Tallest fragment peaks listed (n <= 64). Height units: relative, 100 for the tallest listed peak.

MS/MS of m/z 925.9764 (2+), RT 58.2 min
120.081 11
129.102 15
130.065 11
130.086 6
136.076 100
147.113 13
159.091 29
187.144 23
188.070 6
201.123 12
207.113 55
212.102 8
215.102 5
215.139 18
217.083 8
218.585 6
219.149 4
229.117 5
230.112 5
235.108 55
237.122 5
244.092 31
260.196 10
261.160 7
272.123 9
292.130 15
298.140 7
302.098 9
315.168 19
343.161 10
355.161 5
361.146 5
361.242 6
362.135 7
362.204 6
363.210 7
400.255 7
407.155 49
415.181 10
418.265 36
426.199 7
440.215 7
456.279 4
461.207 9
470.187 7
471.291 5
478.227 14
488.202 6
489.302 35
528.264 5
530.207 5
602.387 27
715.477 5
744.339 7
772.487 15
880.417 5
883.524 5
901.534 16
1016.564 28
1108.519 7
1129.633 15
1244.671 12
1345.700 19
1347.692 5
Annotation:
* 147.113 = y1
* 260.196 = y2
* 361.242 = y3
* 418.265 = y4
* 489.302 = y5
* 602.387 = y6
* 715.477 = y7
* 772.487 = y8
* 901.534 = y9
* 1016.564 = y10
* 1129.633 = y11
* 1244.671 = y12
* 1345.700 = y13
* 235.108 = b2
* 292.130 = b3
* 407.155 = b4
* 129.102 = y1-H2O
* 130.086 = y1-NH3
* 400.255 = y4-H2O
* 471.291 = y5-H2O
* 883.524 = y9-H2O
* 207.113 = a2
* 187.144 = int(TL-CO)
* 201.123 = int(VT)
* 212.102 = int(AGT-H2O)
* 215.102 = int(DV)
* 215.139 = int(TL)
* 217.083 = int(TD)
* 229.117 = int(DI)
* 230.112 = int(AGT)
* 244.092 = int(AGD)
* 272.123 = int(GDV)
* 302.098 = int(DEG)
* 343.161 = int(AGDV)
* 415.181 = int(IDEG)
* 136.076 = imm(Y)
Putative peptide: YAGDVTDIDEGILAGTLK
Estimated confidence: firm
Monoisotopic mass: 1849.9309 Da
Mass error: +4.0 ppm
Matched intensity: 76%
Bonds covered: 16 of 17
Neutral mass: 1849.938 Da

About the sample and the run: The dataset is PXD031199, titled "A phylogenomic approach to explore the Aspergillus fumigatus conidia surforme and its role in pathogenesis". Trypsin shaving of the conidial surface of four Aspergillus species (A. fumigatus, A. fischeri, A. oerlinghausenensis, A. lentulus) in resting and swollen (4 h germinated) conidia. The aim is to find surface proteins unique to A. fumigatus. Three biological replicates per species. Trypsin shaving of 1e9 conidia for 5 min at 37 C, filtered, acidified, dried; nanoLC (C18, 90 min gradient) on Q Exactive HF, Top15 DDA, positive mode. Digestion of the proteins employed trypsin. The measurements were made on Q Exactive HF.